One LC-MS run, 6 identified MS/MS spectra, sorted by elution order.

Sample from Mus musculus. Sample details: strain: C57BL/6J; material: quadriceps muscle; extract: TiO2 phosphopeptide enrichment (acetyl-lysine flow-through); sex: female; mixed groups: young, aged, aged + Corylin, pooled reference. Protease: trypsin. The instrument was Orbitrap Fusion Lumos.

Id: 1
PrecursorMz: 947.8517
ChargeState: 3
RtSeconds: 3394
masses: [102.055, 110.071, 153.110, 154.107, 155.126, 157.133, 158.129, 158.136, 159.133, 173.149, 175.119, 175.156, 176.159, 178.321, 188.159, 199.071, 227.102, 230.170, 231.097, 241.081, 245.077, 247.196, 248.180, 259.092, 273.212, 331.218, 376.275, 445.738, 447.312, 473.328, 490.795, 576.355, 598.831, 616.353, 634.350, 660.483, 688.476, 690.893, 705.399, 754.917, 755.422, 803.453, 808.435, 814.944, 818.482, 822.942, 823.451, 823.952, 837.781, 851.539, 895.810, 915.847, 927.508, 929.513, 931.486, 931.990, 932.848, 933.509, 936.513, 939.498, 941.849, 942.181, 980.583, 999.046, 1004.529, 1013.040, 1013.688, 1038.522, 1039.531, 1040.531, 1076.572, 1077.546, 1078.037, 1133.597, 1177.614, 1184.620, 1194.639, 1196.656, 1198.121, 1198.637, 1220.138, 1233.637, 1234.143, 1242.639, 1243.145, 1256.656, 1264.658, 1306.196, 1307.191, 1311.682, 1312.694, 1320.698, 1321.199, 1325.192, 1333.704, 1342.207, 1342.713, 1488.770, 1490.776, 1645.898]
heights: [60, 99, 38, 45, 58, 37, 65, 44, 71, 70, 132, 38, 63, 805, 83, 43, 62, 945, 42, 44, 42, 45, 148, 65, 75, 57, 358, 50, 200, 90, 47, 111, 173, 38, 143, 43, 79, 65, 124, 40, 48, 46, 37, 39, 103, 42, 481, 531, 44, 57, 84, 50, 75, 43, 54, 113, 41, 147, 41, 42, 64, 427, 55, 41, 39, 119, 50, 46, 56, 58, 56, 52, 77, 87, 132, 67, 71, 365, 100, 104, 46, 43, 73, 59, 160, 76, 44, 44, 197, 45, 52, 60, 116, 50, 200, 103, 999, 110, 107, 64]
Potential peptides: {"(tmt)-TK(tmt)YETDAIQRTEELEEAK(tmt)": "99%"}
Theoretical neutral mass: 2840.5376 Da
Peaks accounted for:
immonium E 102.055
cleaved tag 230.170
b1 331.218
y1 376.275
y2 447.312
b4++ 490.795
y3 576.355
b6++ 598.831
b7++ 634.350
a2 660.483
b2 688.476
b8++ 690.893
y4 705.399
b9++ 754.917
b9++ iso1 755.422
y12-NH3++ 814.944
y5 818.482
y12++ 823.451
y12++ iso1 823.952
y17+++ 837.781
b3 851.539
y6-H2O 929.513
y14++ 931.486
y14++ iso1 931.990
b12-NH3++ 939.498
prec-H2O+++ 941.849
prec-NH3+++ 942.181
b4 980.583
y7 1076.572
y16++ 1077.546
b15++ 1133.597
y8 1177.614
b6 1196.656
b16++ 1198.121
b17++ 1233.637
b17++ iso1 1234.143
y9 1333.704
y12 1645.898

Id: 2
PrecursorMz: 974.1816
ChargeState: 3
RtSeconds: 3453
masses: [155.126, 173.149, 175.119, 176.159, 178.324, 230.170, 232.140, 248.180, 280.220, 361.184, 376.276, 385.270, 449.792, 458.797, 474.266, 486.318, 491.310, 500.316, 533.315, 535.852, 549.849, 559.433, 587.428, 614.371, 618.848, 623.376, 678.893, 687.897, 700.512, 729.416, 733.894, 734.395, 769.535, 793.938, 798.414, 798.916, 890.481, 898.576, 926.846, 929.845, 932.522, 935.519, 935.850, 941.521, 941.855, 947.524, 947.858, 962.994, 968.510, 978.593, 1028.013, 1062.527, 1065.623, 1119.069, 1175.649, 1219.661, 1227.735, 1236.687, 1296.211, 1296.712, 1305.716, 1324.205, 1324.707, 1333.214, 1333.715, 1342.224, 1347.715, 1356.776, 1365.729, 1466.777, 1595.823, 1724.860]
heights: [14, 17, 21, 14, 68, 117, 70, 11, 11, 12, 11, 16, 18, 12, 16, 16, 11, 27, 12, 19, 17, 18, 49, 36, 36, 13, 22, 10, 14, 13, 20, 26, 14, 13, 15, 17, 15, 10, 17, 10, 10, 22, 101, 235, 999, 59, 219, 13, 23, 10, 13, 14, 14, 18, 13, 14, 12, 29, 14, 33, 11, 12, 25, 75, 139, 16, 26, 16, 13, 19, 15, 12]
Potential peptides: {"(tmt)-K(tmt)LS(ph)ETVEETEGNSFK(tmt)LEGR": "99%"}
Theoretical neutral mass: 2919.5199 Da | Protein match: Titin (Ttn, A2ASS6) | Organism: Mus musculus
Peaks accounted for:
y1 175.119
cleaved tag 230.170
y2 232.140
y3 361.184
b3-H3PO4++ 385.270
b4-H3PO4++ 449.792
y4 474.266
b5-H3PO4++ 500.316
y7++ 533.315
b6-H3PO4++ 549.849
a1 559.433
b1 587.428
b7-H3PO4++ 614.371
y9++ 618.848
b8-H3PO4++ 678.893
b2 700.512
b9-H3PO4++ 729.416
y11++ 733.894
y11++ iso1 734.395
b3-H3PO4 769.535
b10-H3PO4++ 793.938
y12++ 798.414
y12++ iso1 798.916
b4-H3PO4 898.576
prec-H3PO4+++ 941.521
y15++ 962.994
prec-NH3+++ 968.510
y6 978.593
y7 1065.623
y9-NH3 1219.661
b7-H3PO4 1227.735
y9 1236.687
b17-H3PO4++ 1296.211
b17-H3PO4++ iso1 1296.712
y10-H2O 1347.715
b8-H3PO4 1356.776
y10 1365.729
y11 1466.777
y12 1595.823
y13 1724.860

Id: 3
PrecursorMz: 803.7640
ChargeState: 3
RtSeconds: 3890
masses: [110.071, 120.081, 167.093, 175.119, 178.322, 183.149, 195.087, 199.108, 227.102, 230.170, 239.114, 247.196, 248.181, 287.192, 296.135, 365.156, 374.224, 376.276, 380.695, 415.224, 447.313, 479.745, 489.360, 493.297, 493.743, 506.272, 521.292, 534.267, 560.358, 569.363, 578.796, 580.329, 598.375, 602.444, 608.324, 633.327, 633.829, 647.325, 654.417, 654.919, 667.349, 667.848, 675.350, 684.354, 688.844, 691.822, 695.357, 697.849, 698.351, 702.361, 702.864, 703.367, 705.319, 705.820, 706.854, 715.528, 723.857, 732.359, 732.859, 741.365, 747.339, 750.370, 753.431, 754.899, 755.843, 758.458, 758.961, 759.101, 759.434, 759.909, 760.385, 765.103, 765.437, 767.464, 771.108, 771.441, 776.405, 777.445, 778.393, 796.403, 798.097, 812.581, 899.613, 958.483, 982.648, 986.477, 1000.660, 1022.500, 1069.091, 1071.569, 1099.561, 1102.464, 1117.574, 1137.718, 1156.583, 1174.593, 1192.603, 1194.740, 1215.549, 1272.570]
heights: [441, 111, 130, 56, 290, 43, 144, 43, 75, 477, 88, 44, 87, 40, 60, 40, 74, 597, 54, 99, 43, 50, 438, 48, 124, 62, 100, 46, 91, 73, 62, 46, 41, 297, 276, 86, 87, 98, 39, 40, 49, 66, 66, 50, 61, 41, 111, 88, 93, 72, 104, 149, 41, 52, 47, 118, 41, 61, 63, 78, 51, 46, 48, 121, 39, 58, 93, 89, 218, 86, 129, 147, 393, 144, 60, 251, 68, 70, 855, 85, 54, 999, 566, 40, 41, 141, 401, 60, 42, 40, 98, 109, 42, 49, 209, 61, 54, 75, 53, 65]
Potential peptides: {"(tmt)-GSFSST(ph)PELGHTSPLLLK(tmt)": "95%"}
Theoretical neutral mass: 2408.2758 Da | Protein match: Cardiomyopathy-associated protein 5 (Cmya5, E9QLJ0) | Organism: Mus musculus
Peaks accounted for:
immonium H 110.071
immonium F 120.081
internal-GH-CO 167.093
internal-GH 195.087
internal-PE-CO 199.108
internal-PE 227.102
cleaved tag 230.170
internal-HT 239.114
b1 287.192
internal-GHT 296.135
b2 374.224
y1 376.276
y2 489.360
a3 493.297
b3 521.292
internal-PELGH 534.267
y8-H2O++ 560.358
y8++ 569.363
a4 580.329
y3 602.444
b4 608.324
y10++ 654.417
y10++ iso1 654.919
b5 695.357
b11++ 705.319
b11++ iso1 705.820
b12-H3PO4++ 706.854
y4 715.528
b13-H3PO4++ 750.370
b12++ 755.843
y12-H2O++ 758.458
y12-H2O++ iso1 758.961
y12++ 767.464
prec-H3PO4+++ 771.108
b6-H3PO4 778.393
prec-NH3+++ 798.097
y5 812.581
y6 899.613
y7-H2O 982.648
y7 1000.660
b8 1102.464
b9-H3PO4 1117.574
y8 1137.718
b10-H3PO4 1174.593
y9 1194.740
b9 1215.549
b10 1272.570

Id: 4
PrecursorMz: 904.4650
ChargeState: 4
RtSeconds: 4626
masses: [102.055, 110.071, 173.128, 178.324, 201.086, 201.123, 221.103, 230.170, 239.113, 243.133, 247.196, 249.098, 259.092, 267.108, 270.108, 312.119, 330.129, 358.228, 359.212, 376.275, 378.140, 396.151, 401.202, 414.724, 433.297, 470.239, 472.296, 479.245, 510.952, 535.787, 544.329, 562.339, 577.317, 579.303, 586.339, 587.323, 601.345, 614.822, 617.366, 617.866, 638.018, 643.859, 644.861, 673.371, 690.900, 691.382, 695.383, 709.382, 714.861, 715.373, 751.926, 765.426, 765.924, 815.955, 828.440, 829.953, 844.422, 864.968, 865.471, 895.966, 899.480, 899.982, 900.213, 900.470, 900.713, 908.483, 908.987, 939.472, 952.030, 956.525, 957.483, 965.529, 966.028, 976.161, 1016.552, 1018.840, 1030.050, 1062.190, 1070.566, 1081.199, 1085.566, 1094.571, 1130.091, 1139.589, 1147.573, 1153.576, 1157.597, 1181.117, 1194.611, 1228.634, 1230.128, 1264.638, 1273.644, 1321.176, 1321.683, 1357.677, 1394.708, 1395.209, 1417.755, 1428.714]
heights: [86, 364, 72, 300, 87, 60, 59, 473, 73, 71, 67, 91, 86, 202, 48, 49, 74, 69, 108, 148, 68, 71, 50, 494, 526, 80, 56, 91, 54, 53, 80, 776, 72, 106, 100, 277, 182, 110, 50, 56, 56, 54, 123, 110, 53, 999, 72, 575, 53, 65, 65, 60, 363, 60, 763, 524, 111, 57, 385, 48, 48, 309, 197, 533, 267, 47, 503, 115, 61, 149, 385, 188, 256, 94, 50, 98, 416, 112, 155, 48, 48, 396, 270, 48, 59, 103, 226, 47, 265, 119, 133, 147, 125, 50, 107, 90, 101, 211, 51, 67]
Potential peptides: {"(tmt)-QIDQEK(tmt)SELQASLEEAEASLEHEEGK(tmt)": "90%"}
Theoretical neutral mass: 3613.8568 Da | Protein match: Myosin-4 (Myh4, Q5SX39) | Organism: Mus musculus
Peaks accounted for:
immonium E 102.055
immonium H 110.071
internal-SL-CO 173.128
internal-EA 201.086
internal-SL 201.123
cleaved tag 230.170
internal-EH-CO 239.113
internal-EL 243.133
internal-EH-H2O 249.098
internal-EE 259.092
internal-EH 267.108
internal-EEA-H2O 312.119
internal-EEA 330.129
b1 358.228
y1 376.275
internal-EHE-H2O 378.140
internal-EHE 396.151
internal-ASLE 401.202
y5++ 414.724
y2 433.297
y6-H2O++ 470.239
y6++ 479.245
y7++ 535.787
y3-H2O 544.329
y3 562.339
y8++ 579.303
b3 586.339
y9++ 614.822
y4-H2O 673.371
y4 691.382
y11++ 714.861
b9++ 765.426
y5 828.440
prec-NH3++++ 900.213
prec-NH3++++ iso1 900.470
prec-NH3++++ iso2 900.713
y6-H2O 939.472
b13-NH3++ 956.525
y6 957.483
y7 1070.566
b15-NH3++ 1085.566
y8-H2O 1139.589
y8 1157.597
y9 1228.634
b19-NH3++ 1264.638
b20-NH3++ 1321.176
b20-NH3++ iso1 1321.683
y10 1357.677
y11 1428.714

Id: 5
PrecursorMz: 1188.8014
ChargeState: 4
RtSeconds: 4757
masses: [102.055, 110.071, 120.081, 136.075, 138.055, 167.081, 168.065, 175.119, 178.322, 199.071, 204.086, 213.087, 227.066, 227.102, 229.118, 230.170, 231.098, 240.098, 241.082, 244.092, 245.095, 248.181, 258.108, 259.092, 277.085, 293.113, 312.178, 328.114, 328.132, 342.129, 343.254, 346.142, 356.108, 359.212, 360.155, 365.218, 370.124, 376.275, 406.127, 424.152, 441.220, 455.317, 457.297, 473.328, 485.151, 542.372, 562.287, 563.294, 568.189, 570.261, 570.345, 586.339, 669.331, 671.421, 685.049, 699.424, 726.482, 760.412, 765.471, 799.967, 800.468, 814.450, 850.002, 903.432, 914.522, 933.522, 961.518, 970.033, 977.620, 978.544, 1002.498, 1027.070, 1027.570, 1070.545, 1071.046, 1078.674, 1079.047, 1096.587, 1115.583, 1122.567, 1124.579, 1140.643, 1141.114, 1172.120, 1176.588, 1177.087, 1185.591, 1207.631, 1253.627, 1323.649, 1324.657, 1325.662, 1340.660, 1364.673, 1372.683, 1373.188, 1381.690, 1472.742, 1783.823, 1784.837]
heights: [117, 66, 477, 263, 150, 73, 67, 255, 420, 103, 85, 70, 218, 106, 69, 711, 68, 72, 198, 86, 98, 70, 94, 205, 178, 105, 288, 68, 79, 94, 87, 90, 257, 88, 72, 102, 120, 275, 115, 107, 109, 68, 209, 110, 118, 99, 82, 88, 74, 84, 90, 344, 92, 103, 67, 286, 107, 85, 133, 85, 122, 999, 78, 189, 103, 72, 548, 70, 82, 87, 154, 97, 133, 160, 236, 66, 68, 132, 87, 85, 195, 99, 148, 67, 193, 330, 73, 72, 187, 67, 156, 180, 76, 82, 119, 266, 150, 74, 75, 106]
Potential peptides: {"(tmt)-LNEIDFYEAFMEEPMTIPDK(tmt)PNS(ph)EEEIVSFVEEHR": "85%", "(tmt)-LNEIDFYEAFMEEPMT(ph)IPDK(tmt)PNSEEEIVSFVEEHR": "5%"}
These differ only in where the modification sits.
Theoretical neutral mass: 4751.2106 Da | Protein match: Calsequestrin-1 (Casq1, O09165) | Organism: Mus musculus
Peaks accounted for, taking the likeliest candidate:
immonium E 102.055
immonium H 110.071
immonium F 120.081
immonium Y 136.075
y1 175.119
cleaved tag 230.170
y2 312.178
b1 343.254
y3 441.220
b2 457.297
y4 570.261
internal-PDK(tmt) 570.345
b3 586.339
y5 669.331
b4 699.424
b5 814.450
y7 903.432
a6 933.522
b6 961.518
y8 1002.498
y16-H3PO4++ 1070.545
y16-H3PO4++ iso1 1071.046
a7 1096.587
y9 1115.583
b7 1124.579
y18-H3PO4++ 1176.588
y18-H3PO4++ iso1 1177.087
b8 1253.627
b9 1324.657
b9 iso1 1325.662

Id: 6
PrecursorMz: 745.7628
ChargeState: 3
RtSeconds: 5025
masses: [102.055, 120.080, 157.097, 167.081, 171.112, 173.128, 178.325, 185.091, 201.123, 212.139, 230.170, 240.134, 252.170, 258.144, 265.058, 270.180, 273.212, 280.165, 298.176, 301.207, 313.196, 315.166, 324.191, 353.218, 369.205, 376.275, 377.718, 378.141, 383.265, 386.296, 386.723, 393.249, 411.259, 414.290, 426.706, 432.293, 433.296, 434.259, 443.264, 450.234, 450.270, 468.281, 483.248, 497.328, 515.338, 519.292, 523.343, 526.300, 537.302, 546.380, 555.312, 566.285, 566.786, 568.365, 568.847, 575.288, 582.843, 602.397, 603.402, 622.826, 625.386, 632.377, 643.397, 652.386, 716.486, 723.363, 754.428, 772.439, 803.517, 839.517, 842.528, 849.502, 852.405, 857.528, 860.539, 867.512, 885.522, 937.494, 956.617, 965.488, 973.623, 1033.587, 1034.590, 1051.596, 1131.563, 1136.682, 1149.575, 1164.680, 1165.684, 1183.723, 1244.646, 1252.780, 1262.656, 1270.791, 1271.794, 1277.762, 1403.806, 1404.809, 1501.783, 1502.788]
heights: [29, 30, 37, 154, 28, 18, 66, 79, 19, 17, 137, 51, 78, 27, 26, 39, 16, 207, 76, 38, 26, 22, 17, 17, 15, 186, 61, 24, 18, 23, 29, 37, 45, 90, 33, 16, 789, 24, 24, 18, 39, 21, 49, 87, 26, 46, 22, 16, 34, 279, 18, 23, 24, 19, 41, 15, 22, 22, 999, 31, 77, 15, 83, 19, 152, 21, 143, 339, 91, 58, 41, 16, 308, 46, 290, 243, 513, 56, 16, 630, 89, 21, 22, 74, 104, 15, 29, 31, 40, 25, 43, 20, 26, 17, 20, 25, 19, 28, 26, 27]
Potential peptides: {"(tmt)-AIT(ph)QELPSLLGSIGLGK(tmt)": "99%"}
Theoretical neutral mass: 2234.2693 Da | Protein match: Sarcalumenin (Srl, Q7TQ48) | Organism: Mus musculus
Peaks accounted for:
immonium E 102.055
internal-PS-CO 157.097
internal-PS-H2O 167.081
internal-LG 171.112
internal-SL-CO 173.128
internal-PS 185.091
internal-SL 201.123
cleaved tag 230.170
internal-LGS-H2O 240.134
internal-LGS 258.144
a1 273.212
internal-LPS-H2O 280.165
internal-LPS 298.176
b1 301.207
internal-GSIG 315.166
y1 376.275
a2 386.296
internal-LPSL 411.259
b2 414.290
y2 433.296
internal-PSLLG 468.281
b3-H3PO4 497.328
y3 546.380
internal-PSLLGS 555.312
y4 603.402
b4-H3PO4 625.386
y5 716.486
b4 723.363
b5-H3PO4 754.428
y6 803.517
y7-H2O 842.528
b5 852.405
y7 860.539
b6-H3PO4 867.512
a6 937.494
b6 965.488
y8 973.623
b8-H3PO4 1051.596
b8-H2O 1131.563
b8 1149.575
b9-H3PO4 1164.680
b9-H3PO4 iso1 1165.684
b9-H2O 1244.646
y11-H2O 1252.780
b9 1262.656
y11 1270.791
y11 iso1 1271.794
b10-H3PO4 1277.762
b12-H2O 1501.783
b12-H2O iso1 1502.788